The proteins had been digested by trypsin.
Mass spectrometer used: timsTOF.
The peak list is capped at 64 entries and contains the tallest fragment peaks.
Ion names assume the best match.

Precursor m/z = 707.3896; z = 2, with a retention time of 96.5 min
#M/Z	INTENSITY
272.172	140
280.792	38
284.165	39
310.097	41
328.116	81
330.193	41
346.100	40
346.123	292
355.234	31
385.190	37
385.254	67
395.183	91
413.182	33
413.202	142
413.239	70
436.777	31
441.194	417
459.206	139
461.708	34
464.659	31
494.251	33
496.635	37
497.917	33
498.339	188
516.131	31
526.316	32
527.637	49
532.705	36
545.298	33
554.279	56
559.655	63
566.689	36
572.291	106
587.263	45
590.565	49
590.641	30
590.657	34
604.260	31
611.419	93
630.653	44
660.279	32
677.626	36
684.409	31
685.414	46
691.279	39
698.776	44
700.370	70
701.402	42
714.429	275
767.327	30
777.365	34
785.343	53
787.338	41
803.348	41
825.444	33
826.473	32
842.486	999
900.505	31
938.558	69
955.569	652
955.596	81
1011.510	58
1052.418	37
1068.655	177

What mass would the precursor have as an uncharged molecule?
Evaluating 2 × (m/z − 1.00728) gives 1412.765 Da.

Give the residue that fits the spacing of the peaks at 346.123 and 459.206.
The residue matching the gap of 113.083 is leucine or isoleucine (L/I), residue mass 113.084.

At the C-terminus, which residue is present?
Arginine (R)

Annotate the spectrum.
y2+ (272.172) | y3+ (385.254) | y4+ (498.339) | y5+ (611.419) | y6+ (714.429) | y7+ (842.486) | y8+ (955.569) | y9+ (1068.655) | b3+ (346.123) | b4+ (459.206) | b5+ (572.291) | b7+ (803.348) | y7-NH3++ (413.239) | y9-NH3++ (526.316) | b3-H2O+ (328.116) | b4-H2O+ (441.194) | b5-H2O+ (554.279) | b7-H2O+ (785.343) | b9-H2O+ (1011.510) | int(LLQ) (355.234)

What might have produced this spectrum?
EDTLLQCLLLPR (99%)